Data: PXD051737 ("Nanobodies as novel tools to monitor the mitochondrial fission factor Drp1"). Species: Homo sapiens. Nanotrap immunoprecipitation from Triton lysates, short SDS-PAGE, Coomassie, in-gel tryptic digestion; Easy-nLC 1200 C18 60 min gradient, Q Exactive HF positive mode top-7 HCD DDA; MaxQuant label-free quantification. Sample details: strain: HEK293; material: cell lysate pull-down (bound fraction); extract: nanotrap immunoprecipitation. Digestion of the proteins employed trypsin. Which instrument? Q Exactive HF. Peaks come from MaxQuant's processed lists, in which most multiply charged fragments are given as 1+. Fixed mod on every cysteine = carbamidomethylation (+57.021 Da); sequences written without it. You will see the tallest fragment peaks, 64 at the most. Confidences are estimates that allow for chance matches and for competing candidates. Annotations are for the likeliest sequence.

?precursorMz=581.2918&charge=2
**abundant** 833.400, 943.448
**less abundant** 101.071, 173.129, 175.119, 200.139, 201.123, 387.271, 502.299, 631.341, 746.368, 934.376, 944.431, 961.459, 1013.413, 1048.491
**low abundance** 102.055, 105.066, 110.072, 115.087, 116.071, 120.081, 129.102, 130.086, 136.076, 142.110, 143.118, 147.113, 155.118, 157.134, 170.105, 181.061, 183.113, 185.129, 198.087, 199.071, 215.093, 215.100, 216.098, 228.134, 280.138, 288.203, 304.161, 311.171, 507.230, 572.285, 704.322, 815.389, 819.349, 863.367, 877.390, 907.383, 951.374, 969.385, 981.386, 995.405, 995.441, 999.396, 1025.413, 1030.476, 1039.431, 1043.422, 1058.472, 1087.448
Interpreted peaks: 175.119 [y1 +R] | 288.203 [y2 +I] | 387.271 [y3 +V] | 502.299 [y4 +D] | 631.341 [y5 +E] | 746.368 [y6 +D] | 833.400 [y7 +S] | 961.459 [y8 +Q] | 1048.491 [y9 +S] | 201.123 [b2 +LS] | 815.389 [y7-H2O] | 943.448 [y8-H2O] | 944.431 [y8-NH3] | 1030.476 [y9-H2O] | 183.113 [b2-H2O] | 311.171 [b3-H2O] | 173.129 [a2] | 572.285 [precursor-H2O++] | 198.087 [int(SQ-H2O)] | 216.098 [int(SQ)] | 101.071 [Imm-Q] | 102.055 [Imm-E]
Candidates, best first: {"LSQSDEDVIR": "very strong, 99%"}
Modified residues: none
Elemental formula: C47H80N14O20
Theoretical neutral mass: 1160.5673 Da
Intensity explained: 61%
Cleavages seen: 9 of 9
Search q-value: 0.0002
Residues the ladder does not order: none